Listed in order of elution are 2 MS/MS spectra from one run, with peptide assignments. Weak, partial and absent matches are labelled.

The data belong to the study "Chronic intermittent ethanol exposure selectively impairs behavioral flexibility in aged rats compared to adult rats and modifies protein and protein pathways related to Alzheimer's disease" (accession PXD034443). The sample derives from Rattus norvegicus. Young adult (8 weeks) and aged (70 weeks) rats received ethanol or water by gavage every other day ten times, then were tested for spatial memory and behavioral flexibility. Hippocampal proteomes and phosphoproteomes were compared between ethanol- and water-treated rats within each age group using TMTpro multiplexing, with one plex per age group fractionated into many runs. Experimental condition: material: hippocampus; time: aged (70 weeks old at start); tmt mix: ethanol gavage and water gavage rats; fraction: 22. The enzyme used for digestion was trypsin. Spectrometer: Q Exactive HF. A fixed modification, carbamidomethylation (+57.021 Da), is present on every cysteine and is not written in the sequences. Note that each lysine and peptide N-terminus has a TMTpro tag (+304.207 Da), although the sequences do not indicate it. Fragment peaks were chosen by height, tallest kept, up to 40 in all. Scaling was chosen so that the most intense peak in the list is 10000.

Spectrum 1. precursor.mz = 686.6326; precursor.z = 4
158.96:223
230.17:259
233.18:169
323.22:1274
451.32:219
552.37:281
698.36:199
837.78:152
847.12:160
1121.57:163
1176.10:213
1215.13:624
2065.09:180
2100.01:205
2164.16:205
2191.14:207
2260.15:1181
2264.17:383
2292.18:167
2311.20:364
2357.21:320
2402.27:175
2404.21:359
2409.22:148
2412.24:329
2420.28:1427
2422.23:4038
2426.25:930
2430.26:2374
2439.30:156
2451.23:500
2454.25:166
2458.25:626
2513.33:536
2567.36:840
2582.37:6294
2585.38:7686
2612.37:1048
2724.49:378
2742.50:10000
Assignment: no confident match

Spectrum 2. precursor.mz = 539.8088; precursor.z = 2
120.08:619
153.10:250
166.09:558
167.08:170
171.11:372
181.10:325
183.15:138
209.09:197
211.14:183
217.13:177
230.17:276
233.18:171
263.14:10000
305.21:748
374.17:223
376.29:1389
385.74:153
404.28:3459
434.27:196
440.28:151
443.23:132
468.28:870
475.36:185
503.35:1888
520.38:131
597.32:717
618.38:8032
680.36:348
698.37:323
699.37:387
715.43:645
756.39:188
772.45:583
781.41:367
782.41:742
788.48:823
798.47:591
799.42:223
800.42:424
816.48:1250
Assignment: unidentified